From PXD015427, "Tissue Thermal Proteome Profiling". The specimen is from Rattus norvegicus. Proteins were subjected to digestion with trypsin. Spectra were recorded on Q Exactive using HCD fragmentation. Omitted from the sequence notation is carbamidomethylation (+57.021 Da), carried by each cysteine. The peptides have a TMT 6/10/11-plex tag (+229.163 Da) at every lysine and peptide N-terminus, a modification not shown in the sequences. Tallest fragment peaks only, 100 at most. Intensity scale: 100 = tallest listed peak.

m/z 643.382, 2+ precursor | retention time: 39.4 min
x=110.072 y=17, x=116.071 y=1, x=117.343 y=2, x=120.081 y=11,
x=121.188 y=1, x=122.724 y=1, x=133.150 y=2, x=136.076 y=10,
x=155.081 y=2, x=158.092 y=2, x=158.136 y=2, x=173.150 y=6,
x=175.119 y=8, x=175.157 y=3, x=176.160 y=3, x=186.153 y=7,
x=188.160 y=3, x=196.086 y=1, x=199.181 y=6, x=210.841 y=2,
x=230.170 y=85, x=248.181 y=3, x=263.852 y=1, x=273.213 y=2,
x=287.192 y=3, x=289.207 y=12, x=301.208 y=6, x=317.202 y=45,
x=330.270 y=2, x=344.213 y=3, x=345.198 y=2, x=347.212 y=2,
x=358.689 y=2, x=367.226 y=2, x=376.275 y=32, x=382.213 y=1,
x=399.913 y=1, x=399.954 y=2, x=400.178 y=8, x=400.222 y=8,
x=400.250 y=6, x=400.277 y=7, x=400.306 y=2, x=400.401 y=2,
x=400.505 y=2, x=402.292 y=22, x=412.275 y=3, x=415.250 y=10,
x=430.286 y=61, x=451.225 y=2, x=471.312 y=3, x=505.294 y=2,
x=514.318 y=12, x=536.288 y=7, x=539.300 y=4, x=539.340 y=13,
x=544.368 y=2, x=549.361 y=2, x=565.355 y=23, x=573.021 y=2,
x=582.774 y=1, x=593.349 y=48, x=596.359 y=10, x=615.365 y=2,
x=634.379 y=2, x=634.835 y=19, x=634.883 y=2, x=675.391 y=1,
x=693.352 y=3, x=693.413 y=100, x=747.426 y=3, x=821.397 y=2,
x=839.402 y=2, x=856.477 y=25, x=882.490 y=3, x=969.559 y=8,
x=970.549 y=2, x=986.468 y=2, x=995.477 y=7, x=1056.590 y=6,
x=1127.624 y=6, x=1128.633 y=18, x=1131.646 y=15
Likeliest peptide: SLYPGYK
Probability: 0.99
Elemental formula: C56[13C]8H98N10[15N]2O15
Matched intensity: 64%
Backbone bonds with an ion: 6 of 6
Protein match: Guanine deaminase (Gda, Q9WTT6)
Species: Rattus norvegicus
Precursor neutral mass: 1284.749 Da
Order not fixed by the main ion series: none
Ion assignments: y1+ +K 376.275, y2+ +Y 539.340, y3+ +G 596.359, y4+ +P 693.413, y4++ 347.212, y5+ +Y 856.477, y6+ +L 969.559, b1+ +S 317.202, b2+ +L 430.286, b3+ +Y 593.349, b5+ +PG 747.426, b2-H2O+ 412.275, a1+ 289.207, a2+ 402.292, a3+ 565.355, prec-H2O++ 634.379, int. PG 155.081, Y immonium 136.076, cleaved tag 230.170, prec-H2O++ isotope 634.883